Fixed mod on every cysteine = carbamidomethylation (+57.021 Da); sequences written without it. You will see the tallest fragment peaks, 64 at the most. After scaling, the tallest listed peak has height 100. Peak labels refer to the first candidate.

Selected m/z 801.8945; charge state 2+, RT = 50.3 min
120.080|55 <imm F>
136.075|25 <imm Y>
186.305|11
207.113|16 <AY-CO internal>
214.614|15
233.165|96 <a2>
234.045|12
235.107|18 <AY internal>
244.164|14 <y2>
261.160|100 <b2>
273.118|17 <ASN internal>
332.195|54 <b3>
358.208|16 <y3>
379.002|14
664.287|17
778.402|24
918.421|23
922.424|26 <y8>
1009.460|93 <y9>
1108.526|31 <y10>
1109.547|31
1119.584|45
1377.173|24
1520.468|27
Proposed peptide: FLAYVSNYEASNPK (very strong)
Molecular formula: C74H107N17O23; Monoisotopic mass: 1601.7726 Da; Matched intensity: 70%; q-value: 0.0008; Protein: Rab GDP dissociation inhibitor (GSPATT00007065001, A0CDI7); Position in protein: 158-171; Organism: Paramecium tetraurelia

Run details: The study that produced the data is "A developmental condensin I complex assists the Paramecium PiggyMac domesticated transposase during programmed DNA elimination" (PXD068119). The origin of the sample is Paramecium tetraurelia. The enzyme used for digestion was trypsin. Spectra were acquired on timsTOF Pro 2.